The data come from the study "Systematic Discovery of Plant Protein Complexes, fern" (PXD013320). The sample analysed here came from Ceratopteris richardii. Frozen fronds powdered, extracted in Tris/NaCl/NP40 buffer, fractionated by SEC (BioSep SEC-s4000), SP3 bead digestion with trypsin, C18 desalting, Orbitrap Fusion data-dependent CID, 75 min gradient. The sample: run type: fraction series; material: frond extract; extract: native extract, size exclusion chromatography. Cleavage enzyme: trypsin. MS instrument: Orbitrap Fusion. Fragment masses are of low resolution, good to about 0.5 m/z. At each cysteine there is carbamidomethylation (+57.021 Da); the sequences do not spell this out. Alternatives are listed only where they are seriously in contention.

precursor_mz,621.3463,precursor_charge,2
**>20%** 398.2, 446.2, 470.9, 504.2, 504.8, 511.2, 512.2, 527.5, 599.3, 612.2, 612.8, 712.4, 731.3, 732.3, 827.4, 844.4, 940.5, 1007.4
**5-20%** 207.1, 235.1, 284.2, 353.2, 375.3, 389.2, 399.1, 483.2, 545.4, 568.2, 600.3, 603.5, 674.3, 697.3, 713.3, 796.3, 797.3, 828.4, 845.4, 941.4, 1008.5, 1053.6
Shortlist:
- STIIDISHSLR 0.99
Modifications: none | Bond coverage: 5 of 10 | Source protein: Uncharacterized protein (KP509_07G021900, A0A8T2U994) | Position in protein: 53-63 | Residues the ladder does not order: S1-T2, D5-I6, S7-H8, S9-R11
Matched peaks:
m/z 827.4: y7+
m/z 599.3: y5+
m/z 612.2: precursor-H2O++
m/z 527.5: y9++
m/z 940.5: y8+
m/z 470.9: y8++
m/z 712.4: y6+ or b7-H2O+
m/z 828.4: y7+ M+1
m/z 284.2: b3-H2O+
m/z 941.4: y8+ M+1
m/z 375.3: y3+
m/z 600.3: y5+ M+1
m/z 1053.6: y9+